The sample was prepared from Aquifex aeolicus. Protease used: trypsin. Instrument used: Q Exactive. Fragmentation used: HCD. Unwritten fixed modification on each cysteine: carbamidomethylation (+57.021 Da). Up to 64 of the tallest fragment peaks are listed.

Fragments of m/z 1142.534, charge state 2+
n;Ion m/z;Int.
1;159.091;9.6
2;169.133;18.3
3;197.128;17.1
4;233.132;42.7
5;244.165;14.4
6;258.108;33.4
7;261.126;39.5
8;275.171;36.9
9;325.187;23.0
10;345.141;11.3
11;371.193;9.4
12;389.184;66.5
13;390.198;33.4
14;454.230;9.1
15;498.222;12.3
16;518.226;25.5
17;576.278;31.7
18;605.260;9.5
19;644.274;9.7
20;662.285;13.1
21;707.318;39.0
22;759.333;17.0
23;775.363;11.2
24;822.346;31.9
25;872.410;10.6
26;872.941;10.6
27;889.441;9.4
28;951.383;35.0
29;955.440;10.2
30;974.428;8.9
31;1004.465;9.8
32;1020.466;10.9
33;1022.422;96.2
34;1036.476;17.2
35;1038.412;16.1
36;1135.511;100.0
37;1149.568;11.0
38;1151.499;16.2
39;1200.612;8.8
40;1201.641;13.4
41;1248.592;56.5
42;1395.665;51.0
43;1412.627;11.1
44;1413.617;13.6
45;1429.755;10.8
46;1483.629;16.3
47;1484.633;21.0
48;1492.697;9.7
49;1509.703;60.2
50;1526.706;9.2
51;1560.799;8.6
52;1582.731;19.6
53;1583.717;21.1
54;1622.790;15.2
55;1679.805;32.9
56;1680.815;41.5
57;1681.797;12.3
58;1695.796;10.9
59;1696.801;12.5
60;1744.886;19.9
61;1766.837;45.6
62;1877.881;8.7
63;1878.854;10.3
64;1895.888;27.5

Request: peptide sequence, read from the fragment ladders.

The precursor has m/z 1142.534 and charge 2+, which gives a neutral mass of 2283.053 Da.

y ladder from the C-terminus, baseline water + proton = 19.018:
y 275.171: +256.153 = a gap that may be K + Q (this step gives no order)
y 390.198: +115.027 = D
y 576.278: +186.080 = W
y 707.318: +131.040 = M
y 822.346: +115.028 = D
y 951.383: +129.037 = E
y 1022.422: +71.039 = A
y 1135.511: +113.089 = L/I
y 1248.592: +113.081 = L/I
y 1395.665: +147.073 = F
y 1509.703: +114.038 = N
y 1622.790: +113.087 = L/I
y 1679.805: +57.015 = G
y 1766.837: +87.032 = S
y 1895.888: +129.051 = E
The last y ion falls 388.17 short of MH+, which corresponds to an unread stretch

Starting from a proton (1.007), the b series reads from the N-terminus:
b2 261.126: +260.119 = a gap that may be L/I + M(+15.99), or P + Y (this step gives no order)
b3 389.184: +128.058 = Q
b4 518.226: +129.042 = E
b5 605.260: +87.034 = S
b6 662.285: +57.025 = G
b7 775.363: +113.078 = L/I
b9 1036.476: +261.113 = a gap that may be F + N (this step gives no order)
b10 1149.568: +113.092 = L/I

What the steps support is [260.119]QESGLNFLLAEDMWD[256.153]; they leave the rest open. Each L may be isoleucine.

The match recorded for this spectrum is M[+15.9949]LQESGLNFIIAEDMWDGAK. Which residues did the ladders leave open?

260.119: M[+15.9949]L, 260.119 by calculation
256.153: GAK, 256.154 by calculation
Total: 2283.055 Da calculated, 2283.053 Da from the precursor.

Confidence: confident
Peaks accounted for:
275.17 y3 +GAK
390.20 y4 +D
576.28 y5 +W
707.32 y6 +M
822.35 y7 +D
951.38 y8 +E
1022.42 y9 +A
1135.51 y10 +I
1248.59 y11 +I
1395.67 y12 +F
1509.70 y13 +N
1622.79 y14 +L
1679.81 y15 +G
1766.84 y16 +S
1895.89 y17 +E
261.13 b2 +M[+15.9949]L
389.18 b3 +Q
518.23 b4 +E
605.26 b5 +S
662.29 b6 +G
775.36 b7 +L
1036.48 b9 +NF
1149.57 b10 +I
1878.85 y17-NH3
197.13 b2-CH4SO
325.19 b3-CH4SO
454.23 b4-CH4SO
644.27 b6-H2O
233.13 a2
258.11 int(QE)
345.14 int(QES)
371.19 int(LQE)
159.09 immonium W
1680.82 y15 iso1